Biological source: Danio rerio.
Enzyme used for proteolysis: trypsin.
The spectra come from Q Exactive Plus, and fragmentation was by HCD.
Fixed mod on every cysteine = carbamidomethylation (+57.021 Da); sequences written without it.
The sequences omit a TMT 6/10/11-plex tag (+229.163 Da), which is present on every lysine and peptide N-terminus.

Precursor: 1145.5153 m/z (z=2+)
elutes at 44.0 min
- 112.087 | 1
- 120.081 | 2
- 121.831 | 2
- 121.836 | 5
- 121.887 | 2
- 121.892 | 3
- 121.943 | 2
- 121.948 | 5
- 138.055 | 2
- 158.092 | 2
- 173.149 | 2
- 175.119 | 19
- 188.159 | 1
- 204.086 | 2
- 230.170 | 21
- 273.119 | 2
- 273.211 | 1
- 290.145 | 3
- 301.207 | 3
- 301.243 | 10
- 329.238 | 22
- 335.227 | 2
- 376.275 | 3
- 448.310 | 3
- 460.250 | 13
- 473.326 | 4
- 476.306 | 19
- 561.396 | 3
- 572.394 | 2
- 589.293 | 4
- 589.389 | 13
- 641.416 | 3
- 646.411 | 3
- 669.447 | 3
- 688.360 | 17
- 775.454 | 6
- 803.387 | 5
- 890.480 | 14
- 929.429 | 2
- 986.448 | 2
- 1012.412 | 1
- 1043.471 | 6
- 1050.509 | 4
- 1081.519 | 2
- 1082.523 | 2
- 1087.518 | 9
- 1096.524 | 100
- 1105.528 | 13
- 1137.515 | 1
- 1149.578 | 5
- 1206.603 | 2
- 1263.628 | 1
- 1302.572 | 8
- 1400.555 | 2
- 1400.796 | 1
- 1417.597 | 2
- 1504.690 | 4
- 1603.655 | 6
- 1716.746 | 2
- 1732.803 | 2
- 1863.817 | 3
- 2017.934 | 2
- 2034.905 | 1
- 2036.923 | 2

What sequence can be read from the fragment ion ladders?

Precursor record: m/z 1145.5153 | charge 2+ | neutral mass 2289.016 Da.

y series, C-terminal residue first, counted from water plus a proton (19.018):
y1 175.119: +156.101 = R
y2 290.145: +115.026 = D
y4 460.250: +170.105 = a gap that could be A + V, or G + L/I
y5 589.293: +129.043 = E
y6 688.360: +99.067 = V
y7 803.387: +115.027 = D
y? 1400.555: +597.168 = a gap, not read here
From the final y ion to the whole peptide (MH+): 889.47 = a gap, not read here

From the N-terminus, the b series, with one proton (1.007) as its origin:
b1 329.238: +328.231 = V with the terminal +229.16
b2 476.306: +147.068 = F
b3 589.389: +113.083 = L/I
b4 646.411: +57.022 = G
b5 775.454: +129.043 = E
b6 890.480: +115.026 = D
b7 1050.509: +160.029 = C(+57.02)
b8 1149.578: +99.069 = V
b9 1206.603: +57.025 = G
b10 1263.628: +57.025 = G

From b 1263.628, y 803.387 and the neutral mass: 224.02 = a gap, not read here

These singly charged ions give only part of the sequence: VFLGEDCVGG[224.02 Da]DVE[170.105 Da]DR. Leu and Ile weigh the same, so both are written L.

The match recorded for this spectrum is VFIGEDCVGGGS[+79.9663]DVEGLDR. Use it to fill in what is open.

224.02 = GS[+79.9663] (calculated 224.020)
170.105 = GL (calculated 170.106)
Its calculated mass is 2289.019 Da, and the precursor gives 2289.016.

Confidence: 0.99
Matched peaks: 175.12 -> y1, 290.15 -> y2, 460.25 -> y4, 589.29 -> y5, 688.36 -> y6, 803.39 -> y7, 1400.56 -> y13, 329.24 -> b1, 476.31 -> b2, 589.39 -> b3, 646.41 -> b4, 775.45 -> b5, 890.48 -> b6, 1050.51 -> b7, 1149.58 -> b8, 1206.60 -> b9, 1263.63 -> b10, 158.09 -> y1-NH3, 273.12 -> y2-NH3, 929.43 -> y9-H3PO4, 986.45 -> y10-H3PO4, 1043.47 -> y11-H3PO4, 1302.57 -> y13-H3PO4, 1417.60 -> y14-H3PO4, 1603.66 -> y16-H3PO4, 1716.75 -> y17-H3PO4, 1863.82 -> y18-H3PO4, 1504.69 -> b13-H3PO4, 1732.80 -> b15-H3PO4, 2017.93 -> b18-H3PO4, 301.24 -> a1, 448.31 -> a2, 561.40 -> a3, 1096.52 -> precursor-H3PO4²⁺, 112.09 -> imm. R-NH3, 120.08 -> imm. F, 230.17 -> cleaved tag